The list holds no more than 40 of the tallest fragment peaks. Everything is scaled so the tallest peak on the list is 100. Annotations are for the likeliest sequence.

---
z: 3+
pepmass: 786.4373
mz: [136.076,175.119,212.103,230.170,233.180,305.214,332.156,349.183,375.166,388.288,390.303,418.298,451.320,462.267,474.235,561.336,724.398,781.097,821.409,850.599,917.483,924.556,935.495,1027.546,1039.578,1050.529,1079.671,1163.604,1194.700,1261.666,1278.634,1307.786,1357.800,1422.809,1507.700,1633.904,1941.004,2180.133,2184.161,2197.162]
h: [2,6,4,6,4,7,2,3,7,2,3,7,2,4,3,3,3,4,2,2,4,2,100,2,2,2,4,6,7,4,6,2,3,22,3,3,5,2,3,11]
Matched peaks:
- 175.119: y(1)
- 349.183: y(3)
- 462.267: y(4)
- 561.336: y(5)
- 724.398: y(6)
- 935.495: y(8)
- 1050.529: y(9)
- 1163.604: y(10)
- 1278.634: y(11)
- 1507.700: y(14)
- 418.298: b(1)
- 850.599: b(2)
- 1079.671: b(5)
- 1194.700: b(6)
- 1307.786: b(7)
- 1422.809: b(8)
- 1633.904: b(10)
- 332.156: y(3)-NH3
- 821.409: y(7)-NH3
- 917.483: y(8)-H2O
- 1039.578: b(14)-H2O 2+
- 390.303: a(1)
- 212.103: int. PN
- 375.166: int. PNY
- 474.235: int. PNYV
- 136.076: imm Y
- 305.214: cleaved tag
Top candidate: (tmtpro)-LK(tmtpro)GGDDLDPNYVLSSR, firm
Elemental formula: C91[13C]14H171N23[15N]4O33
Mass error: +0.7 ppm
Share of listed intensity explained: 82%
Bond coverage: 11 of 15
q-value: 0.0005
Protein: Creatine kinase M-type (Ckm, P07310)
Residues: 115-130
Organism: Mus musculus
Measured neutral mass: 2356.290 Da
Residues the ladder does not order: G3-D5, P9-N10

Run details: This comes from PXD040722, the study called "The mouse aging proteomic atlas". The origin of the sample is Mus musculus. The proteins had been digested by trypsin. The experiment used Orbitrap Fusion Lumos as its mass spectrometer.